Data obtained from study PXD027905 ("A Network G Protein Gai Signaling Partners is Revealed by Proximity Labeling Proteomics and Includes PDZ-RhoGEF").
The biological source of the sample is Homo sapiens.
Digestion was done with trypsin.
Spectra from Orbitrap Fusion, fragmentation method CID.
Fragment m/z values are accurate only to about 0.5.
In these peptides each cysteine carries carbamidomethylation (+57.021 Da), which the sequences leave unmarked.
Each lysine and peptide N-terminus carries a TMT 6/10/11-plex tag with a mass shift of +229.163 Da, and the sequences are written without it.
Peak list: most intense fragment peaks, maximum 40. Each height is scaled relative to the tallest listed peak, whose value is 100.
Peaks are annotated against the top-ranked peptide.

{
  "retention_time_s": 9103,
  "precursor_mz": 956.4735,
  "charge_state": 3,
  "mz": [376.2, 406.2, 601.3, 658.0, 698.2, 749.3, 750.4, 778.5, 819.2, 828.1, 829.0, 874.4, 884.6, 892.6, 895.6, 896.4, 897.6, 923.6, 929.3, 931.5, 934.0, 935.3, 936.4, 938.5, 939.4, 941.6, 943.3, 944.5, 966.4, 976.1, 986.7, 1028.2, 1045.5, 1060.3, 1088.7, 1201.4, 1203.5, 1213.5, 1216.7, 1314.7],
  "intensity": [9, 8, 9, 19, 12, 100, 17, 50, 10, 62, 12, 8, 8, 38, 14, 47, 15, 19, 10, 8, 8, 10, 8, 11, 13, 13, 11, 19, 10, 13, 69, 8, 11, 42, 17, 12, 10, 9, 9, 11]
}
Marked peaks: 406.2 y3; 749.3 y6; 896.4 y7; 1213.5 y10; 1088.7 b8; 601.3 b9²⁺; 1314.7 b10; 778.5 b12²⁺; 828.1 b13²⁺; 892.6 b14²⁺; 986.7 b16²⁺; 1060.3 b17²⁺; 935.3 y8-H2O; 819.2 b13-H2O²⁺; 874.4 a6; 750.4 y6+i; 897.6 y7+i
Ranking:
  APM[Oxidation]LDESVIIQLVEMGFPMDACR, probability 90%
PTMs: oxidation on M3 | Chemical formula: C121[13C]4H204N29[15N]O38S4 | Monoisotopic mass: 2866.3940 Da | Matched intensity: 66% | From protein: Isoform Short of Ubiquitin carboxyl-terminal hydrolase 5 (USP5, P45974-2)